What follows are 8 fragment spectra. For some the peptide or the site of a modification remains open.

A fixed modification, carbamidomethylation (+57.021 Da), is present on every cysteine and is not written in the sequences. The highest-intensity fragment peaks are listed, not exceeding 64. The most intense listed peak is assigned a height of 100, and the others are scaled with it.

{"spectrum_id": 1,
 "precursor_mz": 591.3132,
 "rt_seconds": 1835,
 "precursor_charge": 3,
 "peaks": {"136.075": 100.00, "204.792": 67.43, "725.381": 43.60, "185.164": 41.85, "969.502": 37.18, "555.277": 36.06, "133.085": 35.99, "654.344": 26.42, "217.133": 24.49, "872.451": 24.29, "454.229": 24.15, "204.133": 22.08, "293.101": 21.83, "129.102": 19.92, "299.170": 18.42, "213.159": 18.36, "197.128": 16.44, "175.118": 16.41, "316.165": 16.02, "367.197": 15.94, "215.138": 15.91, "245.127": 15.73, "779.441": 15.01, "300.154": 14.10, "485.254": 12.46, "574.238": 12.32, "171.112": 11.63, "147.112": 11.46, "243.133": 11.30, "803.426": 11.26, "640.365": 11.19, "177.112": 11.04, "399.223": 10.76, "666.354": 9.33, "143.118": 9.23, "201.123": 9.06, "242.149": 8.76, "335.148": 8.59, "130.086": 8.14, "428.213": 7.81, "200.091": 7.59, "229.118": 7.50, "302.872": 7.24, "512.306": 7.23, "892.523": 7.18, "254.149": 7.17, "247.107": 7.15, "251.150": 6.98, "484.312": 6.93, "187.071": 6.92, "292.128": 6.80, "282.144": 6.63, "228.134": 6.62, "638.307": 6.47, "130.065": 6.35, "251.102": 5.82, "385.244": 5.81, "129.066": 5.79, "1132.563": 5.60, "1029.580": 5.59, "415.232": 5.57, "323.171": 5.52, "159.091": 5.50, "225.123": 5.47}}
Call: VLEGLQYPFAVTSYGK
Estimated confidence: high
Runners-up: none
Calculated mass: 1770.9192 Da
Backbone bonds with an ion: 13 of 15
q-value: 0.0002
Residues the ladder does not order: V1-L2, E3-G4
Annotated peaks: 136.075 (immonium Y); 725.381 (y7); 185.164 (a2); 969.502 (y9); 555.277 (y5); 654.344 (y6); 217.133 (internal PF-CO); 872.451 (y8); 454.229 (y4); 204.133 (y2); 129.102 (y1-H2O); 299.170 (internal GLQ); 213.159 (b2); 316.165 (internal PFA); 367.197 (y3); 215.138 (internal LE-CO); 245.127 (internal PF); 300.154 (internal LEG); 485.254 (y9++); 171.112 (internal GL); 147.112 (y1); 243.133 (internal LE); 803.426 (b7); 640.365 (b6); 399.223 (b4); 143.118 (internal GL-CO); 201.123 (internal VT); 242.149 (internal LQ); 130.086 (y1-NH3); 428.213 (y8-NH3++); 512.306 (b5); 484.312 (a5); 187.071 (internal EG); 292.128 (internal QY); 282.144 (internal LEG-H2O); 251.102 (internal SY); 1132.563 (y10); 415.232 (internal PFAV); 225.123 (internal LE-H2O)

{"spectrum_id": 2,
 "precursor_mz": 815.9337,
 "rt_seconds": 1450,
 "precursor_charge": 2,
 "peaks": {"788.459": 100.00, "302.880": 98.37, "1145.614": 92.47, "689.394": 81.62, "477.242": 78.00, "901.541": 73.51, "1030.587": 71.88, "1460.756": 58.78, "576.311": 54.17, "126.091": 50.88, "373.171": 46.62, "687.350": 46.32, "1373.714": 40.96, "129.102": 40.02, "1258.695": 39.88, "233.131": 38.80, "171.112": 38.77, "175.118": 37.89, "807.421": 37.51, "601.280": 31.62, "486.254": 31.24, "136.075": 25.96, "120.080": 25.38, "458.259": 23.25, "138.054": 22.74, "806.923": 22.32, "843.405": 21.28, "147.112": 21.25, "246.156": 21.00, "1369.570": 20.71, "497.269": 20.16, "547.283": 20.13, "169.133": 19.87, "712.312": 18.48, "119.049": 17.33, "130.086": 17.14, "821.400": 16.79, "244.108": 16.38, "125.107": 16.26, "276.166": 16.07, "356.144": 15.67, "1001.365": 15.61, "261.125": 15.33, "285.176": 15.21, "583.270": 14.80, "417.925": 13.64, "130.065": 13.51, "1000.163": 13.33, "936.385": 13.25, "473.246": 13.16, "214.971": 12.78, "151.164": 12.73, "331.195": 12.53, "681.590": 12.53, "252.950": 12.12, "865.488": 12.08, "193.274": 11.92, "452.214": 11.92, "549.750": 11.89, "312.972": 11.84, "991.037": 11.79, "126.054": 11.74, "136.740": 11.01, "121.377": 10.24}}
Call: [+42.0106]-KSDIDEIVLVGGSTR
Estimated confidence: high
Runners-up: none
Calculated mass: 1629.8574 Da
Backbone bonds with an ion: 12 of 14
Residues the ladder does not order: G11-S13
Annotated peaks: 788.459 (y8); 1145.614 (y11); 689.394 (y7); 477.242 (y5); 901.541 (y9); 1030.587 (y10); 1460.756 (y14); 576.311 (y6); 373.171 (b3); 1373.714 (y13); 1258.695 (y12); 171.112 (b1); 175.118 (y1); 807.421 (precursor-NH3++); 601.280 (b5); 486.254 (b4); 458.259 (a4); 806.923 (precursor-H2O++); 843.405 (b7); 712.312 (b6-H2O); 276.166 (y2); 356.144 (b3-NH3); 583.270 (b5-H2O)

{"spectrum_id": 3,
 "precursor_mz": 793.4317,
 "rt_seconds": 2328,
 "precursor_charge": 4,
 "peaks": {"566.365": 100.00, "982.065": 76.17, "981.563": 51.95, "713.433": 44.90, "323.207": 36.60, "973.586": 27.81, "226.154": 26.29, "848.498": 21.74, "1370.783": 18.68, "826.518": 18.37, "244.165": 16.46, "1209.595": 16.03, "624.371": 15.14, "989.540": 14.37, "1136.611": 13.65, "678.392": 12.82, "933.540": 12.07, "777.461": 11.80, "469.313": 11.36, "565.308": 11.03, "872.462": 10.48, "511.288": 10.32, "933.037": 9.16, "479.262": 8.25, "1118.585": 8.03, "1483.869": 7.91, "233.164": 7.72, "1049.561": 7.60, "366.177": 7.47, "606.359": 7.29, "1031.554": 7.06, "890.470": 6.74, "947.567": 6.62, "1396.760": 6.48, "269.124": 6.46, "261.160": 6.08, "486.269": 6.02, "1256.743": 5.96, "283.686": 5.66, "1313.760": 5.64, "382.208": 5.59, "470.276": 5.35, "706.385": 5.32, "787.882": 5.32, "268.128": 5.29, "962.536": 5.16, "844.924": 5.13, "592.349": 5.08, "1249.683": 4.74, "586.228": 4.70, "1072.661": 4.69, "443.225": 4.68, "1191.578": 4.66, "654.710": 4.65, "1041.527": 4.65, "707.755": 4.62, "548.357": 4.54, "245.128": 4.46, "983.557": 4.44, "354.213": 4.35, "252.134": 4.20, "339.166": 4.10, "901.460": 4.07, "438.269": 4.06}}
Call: IPKPSTPPGSSCPPGNILGGPSVFIFPPKPK
Estimated confidence: high
Runners-up: none
Calculated mass: 3169.6998 Da
Backbone bonds with an ion: 17 of 30
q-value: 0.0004
Residues the ladder does not order: I1-T6, P7-S10, P14-N16, P21-S22, P28-K29, P30-K31
Annotated peaks: 566.365 (y5); 982.065 (y19++ iso1); 981.563 (y19++); 713.433 (y6); 323.207 (internal PKP); 973.586 (y8); 226.154 (y2-H2O); 1370.783 (y13); 826.518 (y7); 244.165 (y2); 1209.595 (b12); 624.371 (b6); 933.540 (y18++ iso1); 469.313 (y4); 511.288 (internal PKPST); 933.037 (y18++); 479.262 (internal PPGNI); 1483.869 (y14); 233.164 (internal FI-CO); 1049.561 (b11); 366.177 (internal PPGN); 606.359 (b6-H2O); 1031.554 (b11-H2O); 269.124 (internal PGN); 261.160 (internal FI); 1256.743 (y11); 283.686 (y5++); 1313.760 (y12); 382.208 (internal PGNI); 470.276 (internal FPPK); 787.882 (b16++); 962.536 (b10); 592.349 (internal PPGNIL); 586.228 (internal PPGSSC); 1072.661 (y9); 1191.578 (b12-H2O); 654.710 (y19+++); 1041.527 (b22-NH3++); 245.128 (internal FP); 252.134 (internal PPG); 339.166 (internal PPGS)

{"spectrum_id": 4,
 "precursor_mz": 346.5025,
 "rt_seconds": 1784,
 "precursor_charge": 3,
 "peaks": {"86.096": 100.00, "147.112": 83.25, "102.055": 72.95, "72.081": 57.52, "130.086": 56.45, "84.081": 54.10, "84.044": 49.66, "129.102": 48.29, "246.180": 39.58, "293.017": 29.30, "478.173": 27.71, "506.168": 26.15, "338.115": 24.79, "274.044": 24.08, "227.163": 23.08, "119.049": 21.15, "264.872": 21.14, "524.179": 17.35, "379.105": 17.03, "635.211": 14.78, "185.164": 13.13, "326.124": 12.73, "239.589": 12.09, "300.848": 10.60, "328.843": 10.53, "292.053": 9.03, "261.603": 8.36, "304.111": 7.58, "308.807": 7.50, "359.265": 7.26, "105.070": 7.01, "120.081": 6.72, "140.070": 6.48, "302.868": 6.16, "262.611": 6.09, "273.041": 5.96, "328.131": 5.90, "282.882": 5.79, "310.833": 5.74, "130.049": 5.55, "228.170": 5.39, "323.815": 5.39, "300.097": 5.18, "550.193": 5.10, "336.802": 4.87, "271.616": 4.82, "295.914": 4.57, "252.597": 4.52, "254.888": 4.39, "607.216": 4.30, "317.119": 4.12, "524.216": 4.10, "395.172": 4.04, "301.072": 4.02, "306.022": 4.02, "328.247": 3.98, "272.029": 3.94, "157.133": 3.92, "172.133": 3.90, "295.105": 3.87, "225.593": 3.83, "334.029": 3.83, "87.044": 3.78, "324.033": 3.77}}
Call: TEM[+15.9949]DWVLK
Estimated confidence: low
Runners-up: TEM[+15.9949]DWLVK [very low]
These differ by one swap of neighbours.
Annotated peaks (first sequence): 86.096 (immonium L/I); 147.112 (y1); 102.055 (immonium E); 72.081 (immonium V); 130.086 (y1-NH3); 84.081 (immonium K-NH3); 84.044 (immonium E-H2O); 129.102 (y1-H2O); 359.265 (y3)

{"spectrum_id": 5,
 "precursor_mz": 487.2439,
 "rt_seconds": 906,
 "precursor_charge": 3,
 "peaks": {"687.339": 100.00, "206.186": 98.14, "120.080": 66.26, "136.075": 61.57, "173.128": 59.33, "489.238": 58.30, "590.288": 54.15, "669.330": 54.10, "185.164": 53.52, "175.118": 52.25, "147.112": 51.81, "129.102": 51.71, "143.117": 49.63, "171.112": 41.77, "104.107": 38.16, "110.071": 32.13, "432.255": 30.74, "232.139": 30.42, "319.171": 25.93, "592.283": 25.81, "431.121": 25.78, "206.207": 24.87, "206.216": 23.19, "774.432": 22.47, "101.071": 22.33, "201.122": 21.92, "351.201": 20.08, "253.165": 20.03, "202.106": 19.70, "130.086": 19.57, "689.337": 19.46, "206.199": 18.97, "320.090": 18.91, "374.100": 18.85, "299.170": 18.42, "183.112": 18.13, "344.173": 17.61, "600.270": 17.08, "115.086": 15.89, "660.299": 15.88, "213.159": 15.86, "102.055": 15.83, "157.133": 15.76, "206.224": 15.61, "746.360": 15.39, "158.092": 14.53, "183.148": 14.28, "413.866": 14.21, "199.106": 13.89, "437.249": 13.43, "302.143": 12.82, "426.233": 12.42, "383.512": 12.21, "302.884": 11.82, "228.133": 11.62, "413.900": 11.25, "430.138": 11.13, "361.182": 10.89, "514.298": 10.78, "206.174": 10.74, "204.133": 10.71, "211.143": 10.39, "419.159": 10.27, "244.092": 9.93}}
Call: VLQDM[+15.9949]GLPTGAEGR
Estimated confidence: high
Runners-up: none
Calculated mass: 1458.7137 Da
Backbone bonds with an ion: 8 of 13
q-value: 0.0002
Residues the ladder does not order: V1-L2, Q3-G6, G10-A11
Annotated peaks: 687.339 (y7); 489.238 (y5); 590.288 (y6); 669.330 (y7-H2O); 185.164 (a2); 175.118 (y1); 232.139 (y2); 101.071 (immonium Q); 320.090 (internal DM[+15.9949]G); 344.173 (y7++); 660.299 (b6); 213.159 (b2); 102.055 (immonium E); 158.092 (y1-NH3); 361.182 (y3)

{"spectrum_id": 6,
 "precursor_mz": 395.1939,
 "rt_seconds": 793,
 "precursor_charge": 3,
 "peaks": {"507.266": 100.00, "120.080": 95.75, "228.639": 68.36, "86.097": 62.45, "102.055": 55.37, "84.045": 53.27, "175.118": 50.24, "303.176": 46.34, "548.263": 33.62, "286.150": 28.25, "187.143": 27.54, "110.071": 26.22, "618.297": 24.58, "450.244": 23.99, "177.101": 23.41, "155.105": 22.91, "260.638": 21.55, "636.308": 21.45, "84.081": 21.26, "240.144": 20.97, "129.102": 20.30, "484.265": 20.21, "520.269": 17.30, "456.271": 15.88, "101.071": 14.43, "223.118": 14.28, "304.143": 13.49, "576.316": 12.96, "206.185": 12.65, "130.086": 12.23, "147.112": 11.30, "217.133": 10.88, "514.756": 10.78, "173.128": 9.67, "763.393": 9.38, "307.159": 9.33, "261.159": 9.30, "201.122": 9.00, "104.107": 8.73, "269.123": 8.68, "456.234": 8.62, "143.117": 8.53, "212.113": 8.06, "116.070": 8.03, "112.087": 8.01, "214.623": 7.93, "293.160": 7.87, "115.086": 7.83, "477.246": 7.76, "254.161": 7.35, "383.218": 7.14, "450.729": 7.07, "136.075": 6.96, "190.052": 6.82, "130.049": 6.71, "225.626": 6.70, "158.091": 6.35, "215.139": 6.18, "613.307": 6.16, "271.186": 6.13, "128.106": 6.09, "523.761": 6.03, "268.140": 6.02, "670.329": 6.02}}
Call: M[+15.9949]RPFEGFQR
Estimated confidence: high
Runners-up: none
Calculated mass: 1182.5604 Da
Backbone bonds with an ion: 6 of 8
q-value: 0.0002
Residues the ladder does not order: M1-R2, P3-F4
Annotated peaks: 507.266 (y4); 120.080 (immonium F); 102.055 (immonium E); 84.045 (immonium E-H2O); 175.118 (y1); 303.176 (y2); 548.263 (b4); 286.150 (y2-NH3); 618.297 (y5-H2O); 450.244 (y3); 636.308 (y5); 240.144 (b2-CH4SO); 484.265 (b4-CH4SO); 520.269 (a4); 101.071 (immonium Q); 304.143 (b2); 112.087 (immonium R-NH3); 225.626 (y3++); 158.091 (y1-NH3); 613.307 (b5-CH4SO); 670.329 (b6-CH4SO)

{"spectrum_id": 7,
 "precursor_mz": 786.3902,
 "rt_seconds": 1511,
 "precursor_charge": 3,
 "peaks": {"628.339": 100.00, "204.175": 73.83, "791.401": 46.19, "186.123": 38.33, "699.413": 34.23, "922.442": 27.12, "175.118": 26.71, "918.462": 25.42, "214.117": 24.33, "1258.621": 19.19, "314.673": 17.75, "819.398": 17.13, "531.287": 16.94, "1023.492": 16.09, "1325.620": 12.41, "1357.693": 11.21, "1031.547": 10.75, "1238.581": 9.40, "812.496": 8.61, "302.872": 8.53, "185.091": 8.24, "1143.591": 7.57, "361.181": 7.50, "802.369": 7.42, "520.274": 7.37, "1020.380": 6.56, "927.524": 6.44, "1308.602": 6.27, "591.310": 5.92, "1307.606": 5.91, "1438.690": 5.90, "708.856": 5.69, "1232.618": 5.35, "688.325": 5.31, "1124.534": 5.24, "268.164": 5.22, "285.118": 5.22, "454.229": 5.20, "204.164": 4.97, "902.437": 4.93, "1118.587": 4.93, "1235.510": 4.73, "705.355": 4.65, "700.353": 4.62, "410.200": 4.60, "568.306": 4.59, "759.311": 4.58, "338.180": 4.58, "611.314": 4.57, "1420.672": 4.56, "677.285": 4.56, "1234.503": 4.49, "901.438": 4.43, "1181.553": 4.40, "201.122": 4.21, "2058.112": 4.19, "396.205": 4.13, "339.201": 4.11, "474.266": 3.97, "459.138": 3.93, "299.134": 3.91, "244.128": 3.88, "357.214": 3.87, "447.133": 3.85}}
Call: KDLYANNVLSGGTTMYPGIADR at M+1
Estimated confidence: fairly high
Runners-up: none
Calculated mass: 2355.1529 Da
Backbone bonds with an ion: 19 of 21
Residues the ladder does not order: K1-D2, A20-D21
Annotated peaks: 628.339 (y6); 791.401 (y7); 186.123 (internal NV-CO); 922.442 (y8); 175.118 (y1); 918.462 (b8); 214.117 (internal NV); 314.673 (y6++); 819.398 (b7); 531.287 (y5); 1023.492 (y9); 1325.620 (y13); 1031.547 (b9); 1238.581 (y12); 361.181 (y3); 802.369 (b7-NH3); 520.274 (b4); 1308.602 (y13-H2O iso1); 591.310 (b5); 1307.606 (y13-H2O); 1438.690 (y14); 708.856 (b14-H2O++); 1232.618 (b12); 688.325 (b6-NH3); 1124.534 (y10); 268.164 (internal PGI); 454.229 (internal PGIAD); 902.437 (b8-NH3 iso1); 1118.587 (b10); 705.355 (b6); 410.200 (b7++); 611.314 (y6-NH3); 1420.672 (y14-H2O); 901.438 (b8-NH3); 1181.553 (y11); 201.122 (internal LS); 396.205 (y7++); 339.201 (b3-H2O); 474.266 (y4); 244.128 (b2); 357.214 (b3)

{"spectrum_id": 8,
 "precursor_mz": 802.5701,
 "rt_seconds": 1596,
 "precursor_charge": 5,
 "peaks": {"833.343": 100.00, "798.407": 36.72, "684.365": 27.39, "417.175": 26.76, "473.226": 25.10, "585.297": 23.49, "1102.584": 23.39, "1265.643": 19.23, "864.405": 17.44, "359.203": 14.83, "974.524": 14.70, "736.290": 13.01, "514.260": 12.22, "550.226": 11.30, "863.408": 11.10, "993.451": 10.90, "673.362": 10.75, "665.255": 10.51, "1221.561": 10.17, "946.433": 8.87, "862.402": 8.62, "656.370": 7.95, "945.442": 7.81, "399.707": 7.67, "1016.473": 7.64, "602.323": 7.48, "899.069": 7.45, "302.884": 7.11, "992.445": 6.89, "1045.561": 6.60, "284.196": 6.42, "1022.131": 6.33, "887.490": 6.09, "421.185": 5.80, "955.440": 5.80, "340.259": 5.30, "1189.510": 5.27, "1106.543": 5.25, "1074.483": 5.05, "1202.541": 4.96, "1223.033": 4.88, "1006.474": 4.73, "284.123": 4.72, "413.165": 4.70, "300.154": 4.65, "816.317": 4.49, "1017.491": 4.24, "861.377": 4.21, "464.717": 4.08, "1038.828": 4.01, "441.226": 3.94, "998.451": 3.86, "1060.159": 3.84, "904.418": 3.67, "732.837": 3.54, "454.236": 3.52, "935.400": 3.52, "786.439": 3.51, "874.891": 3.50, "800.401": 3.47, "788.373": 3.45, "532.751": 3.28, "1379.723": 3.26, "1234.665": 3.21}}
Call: ERVEAVNM[+15.9949]AEGIIHDTETKM[+15.9949]EEFKDQLPADECNK
Estimated confidence: high
Runners-up: none
Calculated mass: 4007.8187 Da
Backbone bonds with an ion: 19 of 33
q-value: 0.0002
Residues the ladder does not order: E1-E4, I12-T18, M20-E22, F23-K24, C32-K34
Annotated peaks: 833.343 (y7); 798.407 (b7); 684.365 (b6); 417.175 (y7++); 473.226 (b8++); 585.297 (b5); 736.290 (y6); 514.260 (b4); 550.226 (y4); 665.255 (y5); 946.433 (y8); 656.370 (a6); 945.442 (b8); 399.707 (b7++); 1016.473 (b9); 284.196 (internal GII); 1022.131 (y26+++); 421.185 (y3); 955.440 (y24+++); 1189.510 (y10); 1074.483 (y9); 1202.541 (b11); 1006.474 (b18++); 284.123 (internal PAD); 413.165 (internal PADE); 300.154 (internal VEA); 816.317 (y7-NH3); 998.451 (y25+++); 732.837 (y12++); 935.400 (y15++)

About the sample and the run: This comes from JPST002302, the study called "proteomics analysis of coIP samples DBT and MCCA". Origin (species): Mus musculus. Heart lysates in RIPA buffer immunoprecipitated with anti-DBT, anti-MCCA or IgG on protein G beads; tryptic peptides analysed label-free by nanoLC C18 on Q Exactive HF, positive ESI, data-dependent acquisition. The peptides result from digestion with trypsin. Method used for fragmentation: HCD.